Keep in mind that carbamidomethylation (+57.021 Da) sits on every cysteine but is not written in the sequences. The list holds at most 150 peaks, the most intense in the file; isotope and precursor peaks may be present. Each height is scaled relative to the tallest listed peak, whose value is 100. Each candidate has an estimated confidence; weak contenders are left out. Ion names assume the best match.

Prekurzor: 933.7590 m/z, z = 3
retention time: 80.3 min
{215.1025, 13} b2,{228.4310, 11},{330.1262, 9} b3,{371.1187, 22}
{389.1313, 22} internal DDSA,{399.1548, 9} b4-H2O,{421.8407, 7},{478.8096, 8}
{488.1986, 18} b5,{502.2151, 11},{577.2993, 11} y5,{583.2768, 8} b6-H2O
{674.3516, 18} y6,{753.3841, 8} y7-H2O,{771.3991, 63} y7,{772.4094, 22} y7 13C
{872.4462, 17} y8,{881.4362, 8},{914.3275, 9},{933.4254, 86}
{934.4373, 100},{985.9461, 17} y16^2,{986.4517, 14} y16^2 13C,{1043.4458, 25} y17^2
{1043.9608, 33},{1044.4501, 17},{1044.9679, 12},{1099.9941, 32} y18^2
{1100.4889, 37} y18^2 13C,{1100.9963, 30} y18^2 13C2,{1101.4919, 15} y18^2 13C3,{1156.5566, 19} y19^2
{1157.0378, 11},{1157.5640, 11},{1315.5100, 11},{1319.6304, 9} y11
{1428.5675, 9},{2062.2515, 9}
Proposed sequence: VDDSAILDCQFSEFYHTPPPGFEK 90%
Modifications: only the fixed ones
Calculated mass: 2798.2534 Da
Precursor error: +0.6 ppm
Bond coverage: 11 of 23
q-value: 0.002
Protein match: SPRY domain-containing protein 7 (Spryd7, Q5M7T2)
Protein positions: 165-188
Peptide ends: one end was not made by the enzyme
Order not fixed by the main ion series: V1-D2, S4-A5, C9-E13, F14-H16, P20-K24

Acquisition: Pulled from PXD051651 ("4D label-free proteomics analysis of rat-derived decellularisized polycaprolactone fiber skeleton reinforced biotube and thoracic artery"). The biological source of the sample is Rattus norvegicus. Conditions of this sample: material: decellularized polycaprolactone fiber reinforced biotube. The proteins had been digested by trypsin. Peptides were fragmented with HCD and the spectra were recorded on Orbitrap Fusion.